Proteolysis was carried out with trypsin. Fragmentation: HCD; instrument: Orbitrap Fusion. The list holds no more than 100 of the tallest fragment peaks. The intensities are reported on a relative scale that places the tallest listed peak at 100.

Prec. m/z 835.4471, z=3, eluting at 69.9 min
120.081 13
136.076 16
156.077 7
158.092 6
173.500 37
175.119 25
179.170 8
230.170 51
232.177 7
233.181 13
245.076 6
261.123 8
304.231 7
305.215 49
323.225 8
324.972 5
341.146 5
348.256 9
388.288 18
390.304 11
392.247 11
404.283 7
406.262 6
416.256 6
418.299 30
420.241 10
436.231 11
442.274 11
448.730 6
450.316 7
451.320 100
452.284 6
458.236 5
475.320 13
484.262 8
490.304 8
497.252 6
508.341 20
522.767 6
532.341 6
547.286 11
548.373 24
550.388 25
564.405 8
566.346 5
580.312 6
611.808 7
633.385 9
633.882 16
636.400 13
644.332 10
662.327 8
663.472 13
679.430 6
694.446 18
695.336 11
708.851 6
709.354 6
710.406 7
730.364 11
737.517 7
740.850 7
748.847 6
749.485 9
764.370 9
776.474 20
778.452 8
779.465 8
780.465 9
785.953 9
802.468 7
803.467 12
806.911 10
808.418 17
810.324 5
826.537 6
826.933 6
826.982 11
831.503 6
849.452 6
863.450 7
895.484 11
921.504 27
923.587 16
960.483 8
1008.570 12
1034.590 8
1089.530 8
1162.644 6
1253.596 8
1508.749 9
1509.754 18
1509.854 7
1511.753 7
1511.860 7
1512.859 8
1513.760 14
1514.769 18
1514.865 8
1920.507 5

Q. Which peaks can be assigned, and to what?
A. y1 (451.320) | y2 (550.388) | y3 (663.472) | y4 (826.537) | y5 (923.587) | b1 (418.299) | b3 (694.446) | b4 (831.503) | b4 2+ (416.256) | b6 2+ (547.286) | b7 2+ (611.808) | b9 2+ (740.850) | y10-NH3 (1509.754) | a1 (390.304) | immonium Y (136.076) | intact tag (305.215)

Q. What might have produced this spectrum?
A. [+304.2071]-IIYHM[+15.9949]DEEETPYLVK[+304.2071]
ID confidence: high